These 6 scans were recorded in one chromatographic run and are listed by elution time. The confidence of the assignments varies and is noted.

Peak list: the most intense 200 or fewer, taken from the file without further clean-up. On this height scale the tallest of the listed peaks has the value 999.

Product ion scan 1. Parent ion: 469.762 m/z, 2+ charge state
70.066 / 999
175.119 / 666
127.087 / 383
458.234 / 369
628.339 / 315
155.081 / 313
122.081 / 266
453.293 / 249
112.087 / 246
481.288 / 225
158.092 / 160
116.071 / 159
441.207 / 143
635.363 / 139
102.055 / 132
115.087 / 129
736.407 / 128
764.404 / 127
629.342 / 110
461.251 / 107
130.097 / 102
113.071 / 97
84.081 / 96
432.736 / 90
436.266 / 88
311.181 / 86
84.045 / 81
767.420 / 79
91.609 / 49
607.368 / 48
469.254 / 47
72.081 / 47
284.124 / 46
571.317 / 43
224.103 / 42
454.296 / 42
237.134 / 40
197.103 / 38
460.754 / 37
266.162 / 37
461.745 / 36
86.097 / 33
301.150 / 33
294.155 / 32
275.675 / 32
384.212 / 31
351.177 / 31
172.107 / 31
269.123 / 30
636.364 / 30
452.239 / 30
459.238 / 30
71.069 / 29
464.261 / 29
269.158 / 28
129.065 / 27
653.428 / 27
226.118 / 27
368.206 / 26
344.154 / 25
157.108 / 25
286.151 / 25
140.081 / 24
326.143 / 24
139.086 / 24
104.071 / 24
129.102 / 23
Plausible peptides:
1. GPRGLPGER - very strong, 99%
Identified fragments: 70.07 imm. P | 175.12 y1+ | 127.09 a2+ | 458.23 y4+ | 628.34 y6+ | 155.08 b2+ | 453.29 a5+ | 112.09 imm. R-NH3 | 481.29 b5+ | 158.09 y1-NH3+ | 441.21 y4-NH3+ | 635.36 b7+ | 102.06 imm. E | 736.41 a8+ | 764.40 b8+ | 629.34 y6+ isotope | 461.25 precursor-NH3++ | 432.74 y8-NH3++ | 311.18 b3+ | 84.05 imm. E-H2O | 767.42 y7-NH3+ | 607.37 a7+ | 284.12 internal-PGE | 571.32 y5+ | 454.30 a5+ isotope | 460.75 precursor-H2O++ | 86.10 imm. L/I | 294.16 b3-NH3+ | 384.21 y7-NH3++ | 351.18 b4-NH3+ | 636.36 b7+ isotope | 459.24 y4+ isotope | 71.07 imm. P isotope | 464.26 b5-NH3+ | 368.21 b4+ | 344.15 y3-NH3+ | 157.11 y1-H2O+ | 286.15 y2-H2O+

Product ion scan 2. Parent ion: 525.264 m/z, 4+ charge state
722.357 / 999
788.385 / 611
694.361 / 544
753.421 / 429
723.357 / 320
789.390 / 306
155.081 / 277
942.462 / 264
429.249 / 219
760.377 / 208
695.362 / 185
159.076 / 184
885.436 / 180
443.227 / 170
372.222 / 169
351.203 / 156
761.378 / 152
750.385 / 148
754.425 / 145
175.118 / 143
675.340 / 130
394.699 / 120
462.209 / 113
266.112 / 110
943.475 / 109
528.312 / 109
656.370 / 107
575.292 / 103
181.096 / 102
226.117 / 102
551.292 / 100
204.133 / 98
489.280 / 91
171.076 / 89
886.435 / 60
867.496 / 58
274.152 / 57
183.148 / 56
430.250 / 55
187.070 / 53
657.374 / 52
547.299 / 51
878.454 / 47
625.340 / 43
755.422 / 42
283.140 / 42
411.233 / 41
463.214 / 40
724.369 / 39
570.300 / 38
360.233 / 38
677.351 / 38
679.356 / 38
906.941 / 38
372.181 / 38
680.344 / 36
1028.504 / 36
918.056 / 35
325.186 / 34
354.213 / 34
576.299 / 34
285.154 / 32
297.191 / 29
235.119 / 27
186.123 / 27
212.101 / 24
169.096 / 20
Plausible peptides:
1. GEP[Oxidation]GPHGIQGPIGPP[Oxidation]GEEGKR - very weak, 25%
2. GEPGPHGIQGP[Oxidation]IGPP[Oxidation]GEEGKR - very weak, 10%
These differ only in where the modification sits.
Identified fragments, assuming the first: 788.39 y7+ | 789.39 y7+ isotope | 942.46 y9+ | 159.08 a2+ | 885.44 y8+ | 443.23 y8++ | 175.12 y1+ | 675.34 y6+ | 394.70 y7++ | 462.21 internal-P[Oxidation]GPHG | 575.29 internal-P[Oxidation]GPHGI | 489.28 y4+ | 886.44 y8+ isotope | 187.07 b2+ | 283.14 internal-QGP | 463.21 internal-P[Oxidation]GPHG isotope | 360.23 y3+ | 372.18 b8-H2O++ | 325.19 internal-GPIG | 576.30 internal-P[Oxidation]GPHGI isotope

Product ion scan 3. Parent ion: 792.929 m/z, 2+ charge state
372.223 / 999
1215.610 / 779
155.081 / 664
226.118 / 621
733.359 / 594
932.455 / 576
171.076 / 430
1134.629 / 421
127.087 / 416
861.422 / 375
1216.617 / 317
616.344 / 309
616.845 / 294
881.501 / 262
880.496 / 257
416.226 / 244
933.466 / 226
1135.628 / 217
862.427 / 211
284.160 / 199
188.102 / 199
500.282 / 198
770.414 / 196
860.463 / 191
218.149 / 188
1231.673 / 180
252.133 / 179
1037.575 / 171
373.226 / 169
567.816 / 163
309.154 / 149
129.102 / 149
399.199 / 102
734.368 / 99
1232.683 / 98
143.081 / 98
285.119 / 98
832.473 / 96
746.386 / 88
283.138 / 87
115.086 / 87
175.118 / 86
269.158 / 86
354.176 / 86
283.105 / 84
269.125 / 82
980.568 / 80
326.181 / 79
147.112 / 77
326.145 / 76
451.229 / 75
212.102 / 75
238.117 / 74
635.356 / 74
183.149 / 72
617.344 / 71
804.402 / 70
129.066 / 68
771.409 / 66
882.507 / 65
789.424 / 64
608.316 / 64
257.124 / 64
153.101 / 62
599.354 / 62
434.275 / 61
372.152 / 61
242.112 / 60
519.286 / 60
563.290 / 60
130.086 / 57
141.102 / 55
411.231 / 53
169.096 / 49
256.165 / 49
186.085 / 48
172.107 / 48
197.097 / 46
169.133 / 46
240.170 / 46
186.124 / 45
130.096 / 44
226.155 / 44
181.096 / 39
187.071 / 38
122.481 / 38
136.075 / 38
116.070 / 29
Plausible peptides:
1. AGPAGPPGPIGNVGAPGAK - very strong, 99%
Identified fragments: 372.22 y4+ | 226.12 b3+ | 1134.63 y13+ | 616.34 y14++ | 616.85 y14++ isotope | 1135.63 y13+ isotope | 500.28 y6+ | 770.41 y9+ | 218.15 y2+ | 1231.67 y14+ | 252.13 internal-GPP | 1037.58 y12+ | 373.23 y4+ isotope | 567.82 y13++ | 309.15 internal-GPPG | 129.10 y1-H2O+ | 1232.68 y14+ isotope | 283.14 internal-GPAG | 354.18 b5+ | 326.18 a5+ | 147.11 y1+ | 451.23 b6+ | 617.34 y14++ 2nd isotope | 129.07 b2+ | 599.35 y7+ | 519.29 y12++ | 130.09 y1-NH3+

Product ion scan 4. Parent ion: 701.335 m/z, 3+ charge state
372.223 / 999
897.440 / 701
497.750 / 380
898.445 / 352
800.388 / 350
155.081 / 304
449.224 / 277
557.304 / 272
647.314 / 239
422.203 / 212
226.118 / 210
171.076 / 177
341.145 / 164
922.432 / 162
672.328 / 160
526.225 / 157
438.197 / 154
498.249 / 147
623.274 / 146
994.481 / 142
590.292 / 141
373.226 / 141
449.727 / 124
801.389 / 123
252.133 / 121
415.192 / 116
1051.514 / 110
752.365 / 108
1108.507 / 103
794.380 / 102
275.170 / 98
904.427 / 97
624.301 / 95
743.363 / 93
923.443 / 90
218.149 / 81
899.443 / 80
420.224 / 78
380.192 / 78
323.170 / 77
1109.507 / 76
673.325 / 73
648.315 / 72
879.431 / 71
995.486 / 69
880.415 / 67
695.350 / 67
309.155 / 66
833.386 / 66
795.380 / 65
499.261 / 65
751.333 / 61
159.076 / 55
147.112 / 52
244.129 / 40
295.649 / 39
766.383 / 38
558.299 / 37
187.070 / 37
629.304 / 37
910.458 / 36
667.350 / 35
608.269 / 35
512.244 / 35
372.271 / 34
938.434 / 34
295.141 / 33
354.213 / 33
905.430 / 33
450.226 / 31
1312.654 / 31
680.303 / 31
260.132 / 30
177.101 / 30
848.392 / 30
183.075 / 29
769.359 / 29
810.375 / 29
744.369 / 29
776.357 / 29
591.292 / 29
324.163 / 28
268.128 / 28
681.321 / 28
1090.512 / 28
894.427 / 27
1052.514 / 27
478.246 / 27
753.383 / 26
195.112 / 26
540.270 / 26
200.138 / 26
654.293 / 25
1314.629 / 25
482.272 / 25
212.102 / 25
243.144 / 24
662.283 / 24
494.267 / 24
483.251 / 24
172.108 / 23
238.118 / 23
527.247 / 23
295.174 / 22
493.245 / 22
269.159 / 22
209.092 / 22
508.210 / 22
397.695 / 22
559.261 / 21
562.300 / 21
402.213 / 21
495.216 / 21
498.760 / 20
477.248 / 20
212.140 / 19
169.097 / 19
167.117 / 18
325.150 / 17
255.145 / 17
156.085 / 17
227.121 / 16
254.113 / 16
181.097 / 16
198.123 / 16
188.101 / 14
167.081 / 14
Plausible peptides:
1. GEPGPP[Oxidation]GPAGFAGPPGADGQPGAK - moderate, 70%
Identified fragments: 372.22 y4+ | 897.44 y10+ | 497.75 y11++ | 898.45 y10+ isotope | 800.39 y9+ | 155.08 internal-PG | 449.22 y10++ | 557.30 y6+ | 422.20 internal-PGPP[Oxidation]G | 226.12 internal-QP | 171.08 internal-P[Oxidation]G | 341.15 b4+ | 672.33 y7+ | 526.23 internal-PGADGQ | 438.20 b5+ | 498.25 y11++ isotope | 373.23 y4+ isotope | 449.73 y10++ isotope | 801.39 y9+ isotope | 252.13 internal-PGP | 1051.51 y12+ | 1108.51 b13+ | 275.17 y3+ | 743.36 y8+ | 218.15 y2+ | 899.44 y10+ 2nd isotope | 323.17 internal-AGPP | 1109.51 b13+ isotope | 673.33 y7+ isotope | 879.43 y10-H2O+ | 880.42 y10-NH3+ | 309.16 internal-GPPG | 833.39 b10+ | 159.08 a2+ | 147.11 y1+ | 187.07 b2+ | 608.27 b7+ | 354.21 y4-H2O+ | 450.23 y10++ 2nd isotope | 744.37 y8+ isotope | 776.36 b9+ | 268.13 internal-GPP[Oxidation] | 1052.51 y12+ isotope | 195.11 internal-PP | 540.27 y6-NH3+ | 200.14 y2-H2O+ | 483.25 y5-NH3+ | 495.22 internal-PPGADG | 169.10 internal-PA | 167.12 internal-PP-CO | 325.15 internal-GPP[Oxidation]G | 156.09 internal-PG isotope | 227.12 internal-QP isotope | 198.12 internal-QP-CO

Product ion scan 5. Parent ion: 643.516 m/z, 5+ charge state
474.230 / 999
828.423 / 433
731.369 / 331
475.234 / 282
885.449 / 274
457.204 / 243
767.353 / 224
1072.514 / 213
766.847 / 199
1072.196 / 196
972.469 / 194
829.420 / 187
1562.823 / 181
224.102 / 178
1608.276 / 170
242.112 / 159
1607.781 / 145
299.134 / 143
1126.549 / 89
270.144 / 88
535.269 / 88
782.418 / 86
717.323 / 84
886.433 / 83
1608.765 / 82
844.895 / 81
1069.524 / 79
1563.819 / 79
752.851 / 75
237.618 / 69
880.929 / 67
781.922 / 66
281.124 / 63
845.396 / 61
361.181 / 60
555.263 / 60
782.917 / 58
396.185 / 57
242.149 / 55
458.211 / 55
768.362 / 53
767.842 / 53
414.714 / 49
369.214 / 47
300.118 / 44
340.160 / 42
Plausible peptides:
1. GPSGPP[Oxidation]GPDGNKGEP[Oxidation]GVVGAVGTAGPSGPSGLP[Oxidation]GER - very weak, 35%
Identified fragments: 474.23 y4+ | 828.42 y8+ | 731.37 y7+ | 475.23 y4+ isotope | 885.45 y9+ | 457.20 y4-NH3+ | 767.35 b17++ isotope | 766.85 b17++ | 972.47 y10+ | 829.42 y8+ isotope | 224.10 b3-H2O+ | 242.11 b3+ | 299.13 b4+ | 1126.55 y12+ | 270.14 internal-P[Oxidation]GV | 535.27 y11++ | 717.32 b16++ | 844.90 b19++ | 1069.52 y11+ | 237.62 y4++ | 281.12 b4-H2O+ | 845.40 b19++ isotope | 361.18 y3+ | 555.26 y12-NH3++ | 396.19 b5+ | 458.21 y4-NH3+ isotope | 414.71 y8++ | 369.21 internal-P[Oxidation]GVV | 300.12 internal-GEP[Oxidation]

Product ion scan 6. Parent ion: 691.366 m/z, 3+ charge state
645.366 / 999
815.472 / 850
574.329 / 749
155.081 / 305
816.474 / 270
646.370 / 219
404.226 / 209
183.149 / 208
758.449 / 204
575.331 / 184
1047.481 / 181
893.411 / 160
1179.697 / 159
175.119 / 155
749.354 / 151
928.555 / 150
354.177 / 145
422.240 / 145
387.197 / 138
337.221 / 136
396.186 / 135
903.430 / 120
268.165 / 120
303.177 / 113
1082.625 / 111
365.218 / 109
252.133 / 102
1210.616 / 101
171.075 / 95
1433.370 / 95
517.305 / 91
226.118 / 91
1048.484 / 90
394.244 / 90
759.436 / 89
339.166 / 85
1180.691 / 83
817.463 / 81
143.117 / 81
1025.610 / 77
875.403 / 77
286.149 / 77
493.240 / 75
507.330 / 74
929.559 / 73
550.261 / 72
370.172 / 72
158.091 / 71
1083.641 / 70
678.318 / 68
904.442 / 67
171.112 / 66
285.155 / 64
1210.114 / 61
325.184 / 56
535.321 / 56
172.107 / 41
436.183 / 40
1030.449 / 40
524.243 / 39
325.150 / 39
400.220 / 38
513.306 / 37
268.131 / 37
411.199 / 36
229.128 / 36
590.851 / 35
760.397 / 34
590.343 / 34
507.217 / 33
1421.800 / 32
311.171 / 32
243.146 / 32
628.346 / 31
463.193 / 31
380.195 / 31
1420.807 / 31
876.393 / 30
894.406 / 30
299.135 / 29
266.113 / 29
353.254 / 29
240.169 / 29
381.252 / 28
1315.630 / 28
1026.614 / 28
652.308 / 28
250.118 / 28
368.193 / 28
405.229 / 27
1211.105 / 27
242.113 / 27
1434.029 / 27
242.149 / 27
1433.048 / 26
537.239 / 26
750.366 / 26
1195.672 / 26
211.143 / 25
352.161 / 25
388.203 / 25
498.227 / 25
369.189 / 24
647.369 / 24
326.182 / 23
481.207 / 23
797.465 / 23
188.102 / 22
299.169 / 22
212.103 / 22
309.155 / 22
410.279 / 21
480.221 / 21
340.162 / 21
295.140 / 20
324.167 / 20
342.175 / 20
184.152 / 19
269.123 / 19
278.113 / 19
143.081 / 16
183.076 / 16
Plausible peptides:
1. GSPGAQGPP[Oxidation]GAPGPLGIAGITGAR - moderate, 70%
Identified fragments: 645.37 y7+ | 815.47 y9+ | 574.33 y6+ | 155.08 internal-PG | 816.47 y9+ isotope | 646.37 y7+ isotope | 404.23 y4+ | 183.15 internal-PL-CO | 758.45 y8+ | 575.33 y6+ isotope | 1047.48 b13+ | 893.41 b11+ | 1179.70 y13+ | 175.12 y1+ | 928.56 y10+ | 354.18 internal-PGAQ | 422.24 internal-PGPLG | 387.20 y4-NH3+ | 396.19 internal-QGPP[Oxidation] | 268.17 internal-GPL | 303.18 y3+ | 1082.63 y12+ | 365.22 internal-PGPL | 252.13 internal-PGP | 171.08 internal-P[Oxidation]G | 517.31 y5+ | 226.12 internal-PGA | 1048.48 b13+ isotope | 759.44 y17++ | 339.17 internal-PP[Oxidation]GA | 1180.69 y13+ isotope | 143.12 internal-LG-CO | 1025.61 y11+ | 875.40 b11-H2O+ | 286.15 y3-NH3+ | 493.24 internal-PP[Oxidation]GAPG | 929.56 y10+ isotope | 370.17 b5+ | 158.09 y1-NH3+ | 171.11 internal-LG | 325.18 internal-GPLG | 535.32 internal-PGPLGI | 1030.45 b13-NH3+ | 325.15 internal-GPP[Oxidation]G | 513.31 y11++ | 268.13 internal-GPP[Oxidation] | 411.20 internal-PGAQG | 229.13 y2-NH3+ | 590.34 y13++ | 1421.80 y16+ isotope | 628.35 y7-NH3+ | 1420.81 y16+ | 876.39 b11-NH3+ | 299.14 b4+ | 381.25 internal-PLGI | 1026.61 y11+ isotope | 652.31 b8+ | 405.23 y4+ isotope | 242.11 b3+ | 242.15 internal-GIA | 537.24 b7-H2O+ | 211.14 internal-PL | 352.16 b5-H2O+ | 388.20 y4-NH3+ isotope | 498.23 b6+ | 647.37 y7+ 2nd isotope | 481.21 b6-NH3+ | 797.47 y9-H2O+ | 299.17 internal-GIAG | 480.22 b6-H2O+ | 342.18 a5+ | 184.15 internal-PL-CO isotope | 143.08 internal-P[Oxidation]G-CO

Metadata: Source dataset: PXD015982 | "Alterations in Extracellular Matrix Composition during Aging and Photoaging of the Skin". The sample was obtained from Homo sapiens. Sample details: material: skin, hip; extract: insoluble ECM fraction (CNBr digest). The protein sample was treated with trypsin for digestion. The spectra were recorded on LTQ Orbitrap Velos.